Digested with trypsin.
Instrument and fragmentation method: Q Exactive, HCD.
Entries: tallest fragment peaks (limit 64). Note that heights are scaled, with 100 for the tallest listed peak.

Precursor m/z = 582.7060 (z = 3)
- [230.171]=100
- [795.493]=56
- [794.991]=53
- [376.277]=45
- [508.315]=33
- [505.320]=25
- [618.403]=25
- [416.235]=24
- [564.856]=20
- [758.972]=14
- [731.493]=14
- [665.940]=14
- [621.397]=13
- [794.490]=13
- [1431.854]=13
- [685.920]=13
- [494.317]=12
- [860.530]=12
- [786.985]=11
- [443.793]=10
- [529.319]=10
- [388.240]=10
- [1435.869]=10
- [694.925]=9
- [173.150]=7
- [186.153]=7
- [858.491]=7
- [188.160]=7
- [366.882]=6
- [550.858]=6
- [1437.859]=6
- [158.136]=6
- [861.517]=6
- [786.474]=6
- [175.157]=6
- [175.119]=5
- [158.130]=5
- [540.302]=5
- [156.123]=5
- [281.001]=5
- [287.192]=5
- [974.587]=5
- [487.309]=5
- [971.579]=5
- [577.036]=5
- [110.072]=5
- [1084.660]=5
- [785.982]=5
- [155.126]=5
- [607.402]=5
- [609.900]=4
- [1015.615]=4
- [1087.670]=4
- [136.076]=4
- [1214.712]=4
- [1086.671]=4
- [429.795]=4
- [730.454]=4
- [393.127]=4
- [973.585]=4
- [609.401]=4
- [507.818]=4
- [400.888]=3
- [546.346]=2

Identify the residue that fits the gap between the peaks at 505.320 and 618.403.
A gap of 113.083 fits leucine or isoleucine (L/I), residue mass 113.084.

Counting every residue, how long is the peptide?
It has 9 residues.

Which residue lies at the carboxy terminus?
Lysine, written K.

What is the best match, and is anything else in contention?
(+229.16)-GELK(+229.16)ELLEK(+229.16)
ID confidence: 99%

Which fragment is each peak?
{"230.171": "whole tag", "287.192": "b1", "376.277": "y1", "388.240": "a2", "416.235": "b2", "443.793": "b4 2+", "487.309": "y2-H2O", "505.320": "y2", "508.315": "b5 2+", "529.319": "b3", "564.856": "b6 2+", "577.036": "precursor-NH3 3+", "609.401": "y6 2+", "609.900": "y6 2+ isotope", "618.403": "y3", "621.397": "b7 2+", "665.940": "y7 2+", "685.920": "b8 2+", "731.493": "y4", "860.530": "y5", "1015.615": "b5"}